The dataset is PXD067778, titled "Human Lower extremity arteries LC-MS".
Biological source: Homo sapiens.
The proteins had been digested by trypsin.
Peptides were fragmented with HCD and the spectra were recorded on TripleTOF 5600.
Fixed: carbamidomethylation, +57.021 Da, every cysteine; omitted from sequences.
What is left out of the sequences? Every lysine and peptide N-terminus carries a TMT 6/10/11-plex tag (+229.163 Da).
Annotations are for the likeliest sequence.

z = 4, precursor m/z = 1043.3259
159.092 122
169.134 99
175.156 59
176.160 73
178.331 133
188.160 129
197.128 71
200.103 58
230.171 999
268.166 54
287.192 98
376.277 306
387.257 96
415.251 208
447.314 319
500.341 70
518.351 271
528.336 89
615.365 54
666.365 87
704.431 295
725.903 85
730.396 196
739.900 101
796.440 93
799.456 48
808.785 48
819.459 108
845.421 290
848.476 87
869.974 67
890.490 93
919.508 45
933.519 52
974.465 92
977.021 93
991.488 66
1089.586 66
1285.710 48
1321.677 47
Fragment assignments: 376.28 is y1 +K | 447.31 is y2 +A | 518.35 is y3 +A | 704.43 is y4 +W | 819.46 is y5 +D | 890.49 is y6 +A | 1089.59 is y8 +AQ | 1285.71 is y10 +PV | 287.19 is b1 +G | 415.25 is b2 +Q | 528.34 is b3 +L | 615.37 is b4 +S | 730.40 is b5 +D | 845.42 is b6 +D | 974.47 is b7 +E | 666.37 is b8++ +K | 739.90 is b9++ +F | 796.44 is b10++ +L | 869.97 is b11++ +F | 919.51 is b12++ +V | 977.02 is b13++ +D | 808.79 is b15+++ +KN | 933.52 is b18+++ +FIN | 387.26 is a2 | 500.34 is a3 | 169.13 is internal PV-CO | 197.13 is internal PV | 200.10 is internal AQ | 268.17 is internal PVA | 159.09 is W immonium | 230.17 is intact tag
Candidate sequences:
1. GQLSDDEKFLFVDKNFINSPVAQADWAAK - 99%
Precursor error: +3.3 ppm
Matched intensity: 87%
Backbone bonds with an ion: 23 of 28
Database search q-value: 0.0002
Protein match: Myosin-11 (MYH11, P35749)
Position in protein: 5-33
Neutral mass: 4169.274 Da
Residues the ladder does not order: K14-N15, F16-N18, P20-V21, A22-Q23